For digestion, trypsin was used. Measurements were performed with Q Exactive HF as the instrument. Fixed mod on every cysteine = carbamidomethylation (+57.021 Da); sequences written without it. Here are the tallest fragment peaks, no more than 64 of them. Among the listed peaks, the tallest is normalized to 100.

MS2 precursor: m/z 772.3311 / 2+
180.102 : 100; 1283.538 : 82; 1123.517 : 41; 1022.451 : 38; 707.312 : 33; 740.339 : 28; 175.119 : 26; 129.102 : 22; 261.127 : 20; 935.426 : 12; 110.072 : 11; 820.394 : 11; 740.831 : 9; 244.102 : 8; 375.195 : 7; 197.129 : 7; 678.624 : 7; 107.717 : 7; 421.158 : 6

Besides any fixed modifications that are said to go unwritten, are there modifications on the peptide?
Yep: oxidation on M2.

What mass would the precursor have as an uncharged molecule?
Applying (m/z − 1.00728) × 2 yields 1542.648 Da.

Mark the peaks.
175.119: y1; 375.195: y3; 707.312: y6; 935.426: y8; 1022.451: y9; 1123.517: y10; 1283.538: y11; 261.127: b2; 421.158: b3; 197.129: b2-CH4SO

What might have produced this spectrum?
{"LM(ox)CTSEVCTAAER": "near certain"}

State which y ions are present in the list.
y1, y3, y6, y8, y9, y10 and y11.

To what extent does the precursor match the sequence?
The computed m/z is 772.3311; the error is therefore 0.0 ppm.

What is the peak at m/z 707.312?
m/z 707.312 is due to y6, that is, the last 6 residues (CTAAER), charge 1+.